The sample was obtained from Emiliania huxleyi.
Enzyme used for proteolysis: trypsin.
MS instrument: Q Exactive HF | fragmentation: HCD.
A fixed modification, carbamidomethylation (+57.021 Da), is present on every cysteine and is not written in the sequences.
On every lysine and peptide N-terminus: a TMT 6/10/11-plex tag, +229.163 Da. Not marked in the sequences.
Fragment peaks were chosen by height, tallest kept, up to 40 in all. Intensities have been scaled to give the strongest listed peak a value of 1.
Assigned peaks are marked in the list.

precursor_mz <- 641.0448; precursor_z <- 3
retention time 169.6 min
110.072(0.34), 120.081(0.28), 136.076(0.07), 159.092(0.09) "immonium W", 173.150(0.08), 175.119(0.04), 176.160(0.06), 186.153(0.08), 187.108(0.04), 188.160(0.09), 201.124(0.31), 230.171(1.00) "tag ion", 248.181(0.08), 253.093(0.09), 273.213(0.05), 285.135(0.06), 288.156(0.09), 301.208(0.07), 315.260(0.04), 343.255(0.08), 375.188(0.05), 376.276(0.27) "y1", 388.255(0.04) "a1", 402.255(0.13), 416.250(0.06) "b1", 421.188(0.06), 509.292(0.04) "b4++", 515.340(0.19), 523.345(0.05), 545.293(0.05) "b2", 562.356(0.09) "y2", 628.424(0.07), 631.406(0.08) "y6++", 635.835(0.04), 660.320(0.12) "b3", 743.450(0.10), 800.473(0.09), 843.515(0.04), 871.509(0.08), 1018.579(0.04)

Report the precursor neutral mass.
1920.113 Da, i.e. (m/z − 1.00728) × 3.

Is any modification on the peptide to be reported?
No modifications to list.

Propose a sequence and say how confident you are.
WEDKLTQWK
Conf.: 0.99

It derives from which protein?
ferredoxin--NADP(+) reductase (EMIHUDRAFT_361737, R1FYC1), residues 364 to 372.

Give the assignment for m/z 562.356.
m/z 562.356 represents y2, namely the last 2 residues (WK), charge 1+.

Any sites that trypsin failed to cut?
Cleavage was missed after K4, for a total of 1.

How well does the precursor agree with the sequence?
The computed m/z is 641.0432; the error is therefore +2.5 ppm.